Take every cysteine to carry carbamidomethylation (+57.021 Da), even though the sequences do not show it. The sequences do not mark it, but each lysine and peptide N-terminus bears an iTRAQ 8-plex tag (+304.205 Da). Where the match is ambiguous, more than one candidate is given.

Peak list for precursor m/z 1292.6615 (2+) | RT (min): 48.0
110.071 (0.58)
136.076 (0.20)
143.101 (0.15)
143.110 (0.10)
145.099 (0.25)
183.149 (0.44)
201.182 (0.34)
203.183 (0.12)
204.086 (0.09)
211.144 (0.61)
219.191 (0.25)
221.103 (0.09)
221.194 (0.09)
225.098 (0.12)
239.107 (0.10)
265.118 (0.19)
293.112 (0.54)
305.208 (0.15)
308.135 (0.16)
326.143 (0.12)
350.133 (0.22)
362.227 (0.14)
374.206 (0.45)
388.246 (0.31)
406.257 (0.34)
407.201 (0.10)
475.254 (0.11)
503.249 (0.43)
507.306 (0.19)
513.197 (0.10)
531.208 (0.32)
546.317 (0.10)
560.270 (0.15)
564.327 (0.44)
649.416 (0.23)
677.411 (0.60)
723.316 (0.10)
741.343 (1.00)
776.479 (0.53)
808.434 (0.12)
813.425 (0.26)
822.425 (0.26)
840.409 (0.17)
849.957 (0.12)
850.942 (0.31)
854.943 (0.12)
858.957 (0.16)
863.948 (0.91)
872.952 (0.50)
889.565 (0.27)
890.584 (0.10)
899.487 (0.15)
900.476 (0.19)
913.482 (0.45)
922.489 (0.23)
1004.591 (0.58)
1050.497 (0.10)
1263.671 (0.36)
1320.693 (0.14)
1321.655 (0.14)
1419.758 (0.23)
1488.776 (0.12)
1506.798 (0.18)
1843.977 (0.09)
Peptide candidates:
#1 TTGIVLDSGDGVSHTVPIYEGY	99%
Modifications: only the fixed ones
Molecular formula: C108[13C]7H178N27[15N]O39
Mass error: +2.8 ppm
Matched intensity: 76%
Bond coverage: 15 of 21
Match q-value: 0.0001
Observed mass: 2583.308 Da
Assignments: [(110.071, "imm(H)"), (136.076, "imm(Y)"), (183.149, "int PI-CO"), (211.144, "int PI"), (225.098, "int SH"), (265.118, "int YE-CO"), (293.112, "int YE"), (308.135, "int SHT-H2O"), (326.143, "int SHT"), (350.133, "y3-H2O"), (374.206, "int PIY"), (406.257, "b1"), (503.249, "int PIYE"), (507.306, "b2"), (513.197, "y4-H2O"), (531.208, "y4"), (546.317, "b3-H2O"), (560.270, "int PIYEG"), (564.327, "b3"), (649.416, "a4"), (677.411, "b4"), (741.343, "y6"), (776.479, "b5"), (813.425, "b14-H2O^2+"), (822.425, "b14^2+"), (840.409, "y7"), (863.948, "b15-H2O^2+"), (872.952, "b15^2+"), (889.565, "b6"), (913.482, "b16-H2O^2+"), (922.489, "b16^2+"), (1004.591, "b7"), (1263.671, "b10"), (1320.693, "b11"), (1419.758, "b12"), (1488.776, "b13-H2O"), (1506.798, "b13"), (1843.977, "b16")]

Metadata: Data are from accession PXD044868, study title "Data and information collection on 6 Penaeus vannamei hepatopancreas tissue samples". Sample source (organism): Penaeus vannamei. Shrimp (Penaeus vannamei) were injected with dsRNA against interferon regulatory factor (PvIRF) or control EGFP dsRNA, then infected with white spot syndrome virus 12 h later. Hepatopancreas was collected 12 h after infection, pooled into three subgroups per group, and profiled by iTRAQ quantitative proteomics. Sample details: material: hepatopancreas; treatment: white spot syndrome virus infection; time: 12 h post infection. Enzyme: trypsin. The spectra were recorded on Q Exactive HF.